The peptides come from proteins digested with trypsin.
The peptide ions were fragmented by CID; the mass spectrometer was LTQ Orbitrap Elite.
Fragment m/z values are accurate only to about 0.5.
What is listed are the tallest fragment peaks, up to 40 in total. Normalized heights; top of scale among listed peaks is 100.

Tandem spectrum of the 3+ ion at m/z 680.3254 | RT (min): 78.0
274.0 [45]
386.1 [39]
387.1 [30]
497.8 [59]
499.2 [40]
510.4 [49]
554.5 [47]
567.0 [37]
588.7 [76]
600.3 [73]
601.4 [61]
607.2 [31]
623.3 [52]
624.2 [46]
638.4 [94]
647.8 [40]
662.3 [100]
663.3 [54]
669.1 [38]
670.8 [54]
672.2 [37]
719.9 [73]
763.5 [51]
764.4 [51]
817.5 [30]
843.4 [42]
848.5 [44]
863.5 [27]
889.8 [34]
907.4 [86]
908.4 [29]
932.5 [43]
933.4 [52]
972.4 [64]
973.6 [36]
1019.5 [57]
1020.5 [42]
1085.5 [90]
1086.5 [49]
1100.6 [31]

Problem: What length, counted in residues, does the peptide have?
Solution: Peptide length = 17 residues.

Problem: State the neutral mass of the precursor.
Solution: First m/z − 1.00728, then × 3: 2037.954 Da.

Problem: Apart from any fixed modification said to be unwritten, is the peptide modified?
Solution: No reportable modification.

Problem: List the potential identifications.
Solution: YRDDEDIISDDTDIVVR
P(correct): 99%

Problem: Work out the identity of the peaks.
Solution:
* 601.4 = y5
* 817.5 = y7 +DT
* 932.5 = y8 +D
* 1019.5 = y9 +S
* 510.4 = y9²⁺
* 567.0 = y10²⁺ +I
* 623.3 = y11²⁺ +I
* 907.4 = b7
* 554.5 = b9²⁺ +IS
* 719.9 = b12²⁺ +DDT
* 933.4 = b16²⁺
* 908.4 = b7 iso1

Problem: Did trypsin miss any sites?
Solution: The sequence shows 1: after R2.

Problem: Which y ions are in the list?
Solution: y5, y7, y8, y9, y10 and y11.